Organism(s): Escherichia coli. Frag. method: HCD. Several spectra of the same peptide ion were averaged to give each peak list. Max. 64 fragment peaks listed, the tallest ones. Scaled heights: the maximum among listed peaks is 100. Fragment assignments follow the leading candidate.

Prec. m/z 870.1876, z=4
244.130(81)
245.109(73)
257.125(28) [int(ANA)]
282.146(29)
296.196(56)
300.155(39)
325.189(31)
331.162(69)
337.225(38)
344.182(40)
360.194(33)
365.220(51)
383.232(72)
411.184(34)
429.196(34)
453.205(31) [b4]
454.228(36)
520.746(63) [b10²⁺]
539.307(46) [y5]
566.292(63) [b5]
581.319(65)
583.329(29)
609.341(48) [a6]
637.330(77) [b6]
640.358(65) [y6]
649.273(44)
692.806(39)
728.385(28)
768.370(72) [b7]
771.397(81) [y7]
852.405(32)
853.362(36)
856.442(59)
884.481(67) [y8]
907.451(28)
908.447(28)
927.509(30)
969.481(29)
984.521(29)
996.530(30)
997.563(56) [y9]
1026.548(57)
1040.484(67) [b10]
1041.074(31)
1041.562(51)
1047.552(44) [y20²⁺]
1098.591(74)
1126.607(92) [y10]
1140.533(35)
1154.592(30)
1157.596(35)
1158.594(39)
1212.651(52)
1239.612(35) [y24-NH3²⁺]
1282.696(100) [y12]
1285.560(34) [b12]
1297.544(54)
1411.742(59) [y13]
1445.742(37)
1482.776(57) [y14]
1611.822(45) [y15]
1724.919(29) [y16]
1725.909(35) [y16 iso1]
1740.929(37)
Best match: HTDVIAMTNGMNVANALLEAEGVELLMTGGHLR - 99%
Mods: none; Explained intensity: 42%; Cleavages seen: 18 of 32; Order not shown by the fragments: H1-V4, T8-G10, M11-N12, A14-L17, G22-V23, G29-R33